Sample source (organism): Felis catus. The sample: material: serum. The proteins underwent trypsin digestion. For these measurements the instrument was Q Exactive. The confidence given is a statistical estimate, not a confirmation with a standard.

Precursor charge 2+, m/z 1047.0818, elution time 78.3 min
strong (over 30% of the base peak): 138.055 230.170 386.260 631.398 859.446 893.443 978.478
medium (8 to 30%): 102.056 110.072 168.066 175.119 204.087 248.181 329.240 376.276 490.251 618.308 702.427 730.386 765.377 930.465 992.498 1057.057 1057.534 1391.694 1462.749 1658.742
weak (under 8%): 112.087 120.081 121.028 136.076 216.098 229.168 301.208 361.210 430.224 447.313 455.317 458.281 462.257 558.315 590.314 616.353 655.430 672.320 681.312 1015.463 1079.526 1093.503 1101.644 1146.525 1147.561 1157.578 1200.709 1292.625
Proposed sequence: (tmt)-MEQFQVSVNVAPSAK(tmt) (prob. 99%)
Elemental formula: C87[13C]8H155N21[15N]2O27S | Calculated mass: 2092.1393 Da | Precursor error: +4.7 ppm | Explained intensity: 45% | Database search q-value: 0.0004 | Protein: Inter-alpha-trypsin inhibitor heavy chain 4 (ITIH4, A0ABI7XZM6) | Location: 180-194 | Order not fixed by the main ion series: P12-S13
Fragment ions:
376.28  y1
447.31  y2
631.40  y4
702.43  y5
458.28  y7²⁺
1101.64  y9
1200.71  y10
361.21  b1
490.25  b2
618.31  b3
765.38  b4
893.44  b5
992.50  b6
1079.53  b7
1292.63  b9
1391.69  b10
1462.75  b11
462.26  a2
590.31  a3
102.06  Imm-E
120.08  Imm-F
230.17  intact tag